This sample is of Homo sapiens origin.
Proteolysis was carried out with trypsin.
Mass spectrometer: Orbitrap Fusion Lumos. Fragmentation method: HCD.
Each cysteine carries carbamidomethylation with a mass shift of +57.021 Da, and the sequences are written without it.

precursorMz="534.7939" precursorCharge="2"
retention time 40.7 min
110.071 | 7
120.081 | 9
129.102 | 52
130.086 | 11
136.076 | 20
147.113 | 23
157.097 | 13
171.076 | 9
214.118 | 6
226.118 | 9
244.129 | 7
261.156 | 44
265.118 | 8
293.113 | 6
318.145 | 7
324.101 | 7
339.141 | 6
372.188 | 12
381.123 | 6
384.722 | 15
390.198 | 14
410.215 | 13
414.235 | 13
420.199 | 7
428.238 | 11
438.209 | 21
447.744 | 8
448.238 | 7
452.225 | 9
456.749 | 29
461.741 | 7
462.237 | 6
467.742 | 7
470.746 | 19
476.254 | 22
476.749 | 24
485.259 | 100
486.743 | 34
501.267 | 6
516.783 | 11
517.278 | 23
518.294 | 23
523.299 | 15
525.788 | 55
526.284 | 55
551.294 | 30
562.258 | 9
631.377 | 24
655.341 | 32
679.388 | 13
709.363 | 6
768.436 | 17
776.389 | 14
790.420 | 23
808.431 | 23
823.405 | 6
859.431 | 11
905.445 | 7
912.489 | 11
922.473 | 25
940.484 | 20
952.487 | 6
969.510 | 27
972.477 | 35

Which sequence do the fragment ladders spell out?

Neutral mass 1067.573 Da (precursor m/z 534.7939, 2+).

y series, read from the C-terminus, beginning at water plus a proton (19.018):
y1 147.113: +128.095 = K
y2 261.156: +114.043 = N
y3 390.198: +129.042 = E
y4 518.294: +128.096 = K
y5 631.377: +113.083 = L/I
y6 768.436: +137.059 = H
y8 912.489: +144.053 = a mass that would fit G + S
y9 969.510: +57.021 = G
Beyond the last y ion, up to the whole peptide (MH+): 99.07 = V

From a start of one proton (1.007), the b ions read from the N-terminal end:
b? 157.097: +156.090 = a mass that would fit R, or G + V
b? 214.118: +57.021 = G
b? 438.209: +224.091 = a mass that would fit H + S
b? 551.294: +113.085 = L/I
b? 679.388: +128.094 = K
b? 808.431: +129.043 = E
b? 922.473: +114.042 = N
The last b ion falls 128.10 short of MH+ minus water, which corresponds to K

Joining the ladders at b 214.118 and y 768.436: 87.03 = S

Assigned peptide VGGSHLKENK, theoretical mass 1067.572 Da. The masses do not tell L from I, so that choice is not read from the ladders.

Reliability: 99%
Peak labels: imm H 110.071, a2 129.102, y1-NH3 130.086, y1 147.113, b2 157.097, b3 214.118, y2-NH3 244.129, y2 261.156, int(GGSH) 339.141, y3-H2O 372.188, y6(2+) 384.722, y3 390.198, a5 410.215, b5-H2O 420.199, y7(2+) 428.238, b5 438.209, y8-H2O(2+) 447.744, y8-NH3(2+) 448.238, y8(2+) 456.749, b9(2+) 461.741, y9-H2O(2+) 476.254, y9-NH3(2+) 476.749, y9(2+) 485.259, y4-NH3 501.267, y4 518.294, a6 523.299, parent-H2O(2+) 525.788, parent-NH3(2+) 526.284, b6 551.294, y5 631.377, b7 679.388, y6 768.436, b8-H2O 790.420, b8 808.431, b9-NH3 905.445, y8 912.489, b9 922.473, y9-NH3 952.487, y9 969.510